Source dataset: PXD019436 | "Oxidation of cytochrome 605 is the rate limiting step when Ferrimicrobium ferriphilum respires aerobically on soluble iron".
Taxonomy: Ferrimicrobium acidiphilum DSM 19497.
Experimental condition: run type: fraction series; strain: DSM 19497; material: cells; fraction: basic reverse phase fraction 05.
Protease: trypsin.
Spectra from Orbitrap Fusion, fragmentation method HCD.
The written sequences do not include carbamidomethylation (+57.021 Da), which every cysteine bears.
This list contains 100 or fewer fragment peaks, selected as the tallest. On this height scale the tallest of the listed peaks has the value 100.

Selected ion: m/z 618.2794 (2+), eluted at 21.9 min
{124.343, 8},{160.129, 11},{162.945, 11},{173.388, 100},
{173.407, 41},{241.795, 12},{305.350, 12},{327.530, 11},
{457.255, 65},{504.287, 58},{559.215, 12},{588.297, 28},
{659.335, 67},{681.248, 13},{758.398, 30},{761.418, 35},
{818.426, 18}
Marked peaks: 457.255 = y4, 559.215 = b5-H2O, 588.297 = y5, 659.335 = y6, 758.398 = y7
Plausible peptides:
- SENM(ox)VAMPQGR - 90%
Modified residues: oxidation on M4
Molecular formula: C48H82N16O18S2
Calculated mass: 1234.5434 Da
Precursor mass error: +0.7 ppm
Share of listed intensity explained: 38%
Cleavages seen: 4 of 10
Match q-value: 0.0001
Species: Ferrimicrobium acidiphilum
Precursor neutral mass: 1234.544 Da